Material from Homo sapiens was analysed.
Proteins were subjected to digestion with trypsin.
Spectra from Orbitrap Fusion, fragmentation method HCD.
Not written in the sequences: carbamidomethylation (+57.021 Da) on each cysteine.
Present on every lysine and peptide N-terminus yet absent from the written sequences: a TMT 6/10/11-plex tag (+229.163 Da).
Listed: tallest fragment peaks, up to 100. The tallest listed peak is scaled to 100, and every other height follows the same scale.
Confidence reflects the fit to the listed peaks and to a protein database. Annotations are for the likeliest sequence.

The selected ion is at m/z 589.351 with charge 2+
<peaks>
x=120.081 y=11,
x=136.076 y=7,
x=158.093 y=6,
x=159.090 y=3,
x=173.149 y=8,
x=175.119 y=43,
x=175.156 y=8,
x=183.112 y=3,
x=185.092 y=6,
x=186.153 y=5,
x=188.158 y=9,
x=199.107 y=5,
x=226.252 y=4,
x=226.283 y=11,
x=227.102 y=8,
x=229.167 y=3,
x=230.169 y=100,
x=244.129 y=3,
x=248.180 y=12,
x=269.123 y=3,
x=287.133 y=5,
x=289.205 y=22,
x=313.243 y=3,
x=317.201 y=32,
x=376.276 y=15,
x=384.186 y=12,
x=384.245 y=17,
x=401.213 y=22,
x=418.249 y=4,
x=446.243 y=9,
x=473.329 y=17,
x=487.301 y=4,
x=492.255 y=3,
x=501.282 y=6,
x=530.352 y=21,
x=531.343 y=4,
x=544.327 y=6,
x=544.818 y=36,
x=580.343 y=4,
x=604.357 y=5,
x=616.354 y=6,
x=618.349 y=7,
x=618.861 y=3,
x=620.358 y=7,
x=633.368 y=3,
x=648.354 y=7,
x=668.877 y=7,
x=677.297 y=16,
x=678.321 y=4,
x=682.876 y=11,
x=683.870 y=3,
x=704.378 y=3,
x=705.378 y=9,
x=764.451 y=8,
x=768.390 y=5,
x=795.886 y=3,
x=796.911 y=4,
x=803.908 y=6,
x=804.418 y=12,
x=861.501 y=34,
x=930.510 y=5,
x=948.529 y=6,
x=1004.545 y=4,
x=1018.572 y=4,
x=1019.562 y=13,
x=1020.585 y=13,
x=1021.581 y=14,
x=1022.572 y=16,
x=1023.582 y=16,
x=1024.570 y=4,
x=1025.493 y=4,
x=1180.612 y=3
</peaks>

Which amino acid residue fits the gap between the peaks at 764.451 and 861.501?
Subtraction gives 97.050, which matches the residue mass of proline (P) (97.053).

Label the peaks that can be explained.
376.276 = y1 +K, 473.329 = y2 +P, 530.352 = y3 +G, 764.451 = y5 +SF, 861.501 = y6 +P, 317.201 = b1 +S, 501.282 = b3 +PS, 648.354 = b4 +F, 705.378 = b5 +G, 289.205 = a1, 620.358 = a4, 580.343 = precursor-H2O++, 120.081 = F immonium, 230.169 = whole tag

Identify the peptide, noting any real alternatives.
SPSFGPK, 0.99

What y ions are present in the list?
y1, y2, y3, y5 and y6.